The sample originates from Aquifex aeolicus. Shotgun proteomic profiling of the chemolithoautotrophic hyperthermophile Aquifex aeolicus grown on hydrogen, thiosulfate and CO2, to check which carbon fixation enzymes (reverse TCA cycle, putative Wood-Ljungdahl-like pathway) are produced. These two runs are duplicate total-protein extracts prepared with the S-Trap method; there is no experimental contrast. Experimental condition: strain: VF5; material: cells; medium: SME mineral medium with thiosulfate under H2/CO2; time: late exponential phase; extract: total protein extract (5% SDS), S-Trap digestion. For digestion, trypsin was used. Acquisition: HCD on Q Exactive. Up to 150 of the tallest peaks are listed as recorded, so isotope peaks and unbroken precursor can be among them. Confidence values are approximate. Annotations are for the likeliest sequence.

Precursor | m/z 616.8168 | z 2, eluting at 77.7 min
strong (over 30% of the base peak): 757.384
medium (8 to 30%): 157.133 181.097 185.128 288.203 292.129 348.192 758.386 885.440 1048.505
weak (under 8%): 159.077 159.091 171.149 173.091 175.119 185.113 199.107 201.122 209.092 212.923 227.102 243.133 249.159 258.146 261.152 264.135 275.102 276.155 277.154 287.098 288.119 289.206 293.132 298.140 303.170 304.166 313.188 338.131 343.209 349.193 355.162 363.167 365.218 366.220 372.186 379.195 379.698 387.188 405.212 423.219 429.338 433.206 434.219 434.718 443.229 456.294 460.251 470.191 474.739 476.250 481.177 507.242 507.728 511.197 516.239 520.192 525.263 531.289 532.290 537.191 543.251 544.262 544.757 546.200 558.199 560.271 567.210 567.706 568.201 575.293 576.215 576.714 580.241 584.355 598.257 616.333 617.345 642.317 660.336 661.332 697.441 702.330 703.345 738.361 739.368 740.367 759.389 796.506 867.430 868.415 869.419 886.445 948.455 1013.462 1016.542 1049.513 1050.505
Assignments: 175.119 y1, 288.203 y2, 460.251 y4, 531.289 y5, 660.336 y6, 757.384 y7, 379.195 y7++, 885.440 y8, 443.229 y8++, 1048.505 y9, 185.128 b2, 348.192 b3, 476.250 b4, 642.317 y6-H2O, 739.368 y7-H2O, 867.430 y8-H2O, 868.415 y8-NH3, 434.219 y8-H2O++, 516.239 y9-NH3++, 157.133 a2, 199.107 int(PE-CO), 209.092 int(PE-H2O), 227.102 int(PE), 249.159 int(LY-CO), 264.135 int(YQ-CO), 277.154 int(LY), 292.129 int(YQ), 298.140 int(PEA), 355.162 int(QPE), 405.212 int(LYQ), 470.191 int(PEAGD), 289.206 y2 iso1, 293.132 int(YQ) iso1, 349.193 b3 iso1, 379.698 y7++ iso1, 434.718 y8-H2O++ iso1, 532.290 y5 iso1, 740.367 y7-H2O iso1, 758.386 y7 iso1, 759.389 y7 iso2, 869.419 y8-NH3 iso1, 886.445 y8 iso1, 1049.513 y9 iso1
Best match: ALYQPEAGDLR (high)
Modifications: none
Molecular formula: C54H85N15O18
Calculated monoisotopic mass: 1231.6197 Da
Share of listed intensity explained: 74%
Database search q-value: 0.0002
Protein match: Phosphate-specific transport system accessory protein PhoU homolog (phoU, O67053)
Protein positions: 66-76
Taxon: Aquifex aeolicus
Order not shown by the fragments: A1-L2, G8-D9